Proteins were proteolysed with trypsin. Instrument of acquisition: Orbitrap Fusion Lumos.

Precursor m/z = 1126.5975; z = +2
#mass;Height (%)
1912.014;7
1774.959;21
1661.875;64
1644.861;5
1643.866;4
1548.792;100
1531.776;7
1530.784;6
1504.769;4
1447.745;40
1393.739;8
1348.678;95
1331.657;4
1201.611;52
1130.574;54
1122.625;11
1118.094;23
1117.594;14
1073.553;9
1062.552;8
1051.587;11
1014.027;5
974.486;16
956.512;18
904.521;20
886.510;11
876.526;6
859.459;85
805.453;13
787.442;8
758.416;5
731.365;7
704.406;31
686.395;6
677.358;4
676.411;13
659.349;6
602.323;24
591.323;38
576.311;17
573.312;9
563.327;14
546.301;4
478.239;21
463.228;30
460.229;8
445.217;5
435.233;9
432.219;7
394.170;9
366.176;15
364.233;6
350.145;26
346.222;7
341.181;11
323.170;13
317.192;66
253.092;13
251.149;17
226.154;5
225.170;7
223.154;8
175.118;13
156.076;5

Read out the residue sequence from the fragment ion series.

Neutral precursor mass: 2251.180 Da, from m/z 1126.5975 at charge 2+.

The y-ion series, read from the C-terminus, with a start of 19.018 (water plus a proton):
y1 175.118: +156.100 = R
y3 317.192: +142.074 = possibly A + A
y4 432.219: +115.027 = D
y6 602.323: +170.104 = a gap consistent with A + V, or G + L/I
y7 731.365: +129.042 = E
y8 859.459: +128.094 = K
y9 974.486: +115.027 = D
y10 1073.553: +99.067 = V
y11 1130.574: +57.021 = G
y12 1201.611: +71.037 = A
y13 1348.678: +147.067 = F
y14 1447.745: +99.067 = V
y15 1548.792: +101.047 = T
y16 1661.875: +113.083 = L/I
y17 1774.959: +113.084 = L/I
y18 1912.014: +137.055 = H
Gap between the last y ion and the whole peptide (MH+): 340.17 = a gap of unknown composition

We read the b series from the N-terminus, starting from a proton (1.007):
b2 226.154: +225.147 = a gap consistent with K + P
b3 341.181: +115.027 = D
b4 478.239: +137.058 = H
b5 591.323: +113.084 = L/I
b6 704.406: +113.083 = L/I
b7 805.453: +101.047 = T
b8 904.521: +99.068 = V
b9 1051.587: +147.066 = F
b10 1122.625: +71.038 = A
b(n) 1393.739: +271.114 = a gap consistent with D + R

From these steps alone: [225.147]DHLLTVFAGVDKE[170.104]D[142.074]R. Each L may be isoleucine.

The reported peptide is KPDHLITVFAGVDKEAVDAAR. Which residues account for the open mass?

KP weighs 225.148, for the gap of 225.147.
AV weighs 170.106, for the gap of 170.104.
AA weighs 142.074, for the gap of 142.074.
The whole peptide comes to 2251.196 Da, against 2251.180 measured.

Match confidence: 99%
Peak identities: 175.12 y1, 223.15 int. HL-CO, 226.15 b2, 251.15 int. HL, 253.09 int. DH, 317.19 y3, 323.17 b3-H2O, 341.18 b3, 350.15 int. PDH, 364.23 int. HLI, 366.18 int. DHL, 432.22 y4, 460.23 b4-H2O, 463.23 int. PDHL, 478.24 b4, 563.33 a5, 573.31 b5-H2O, 576.31 int. PDHLI, 591.32 b5, 602.32 y6, 676.41 a6, 677.36 int. PDHLIT, 686.40 b6-H2O, 704.41 b6, 731.37 y7, 787.44 b7-H2O, 805.45 b7, 859.46 y8, 876.53 a8, 886.51 b8-H2O, 904.52 b8, 956.51 y18++, 974.49 y9, 1014.03 y19++, 1051.59 b9, 1062.55 y20++, 1073.55 y10, 1117.59 p-H2O++, 1118.09 p-NH3++, 1122.63 b10, 1130.57 y11, 1201.61 y12, 1331.66 y13-NH3, 1348.68 y13, 1393.74 b13, 1447.75 y14, 1530.78 y15-H2O, 1531.78 y15-NH3, 1548.79 y15, 1643.87 y16-H2O, 1644.86 y16-NH3, 1661.88 y16, 1774.96 y17, 1912.01 y18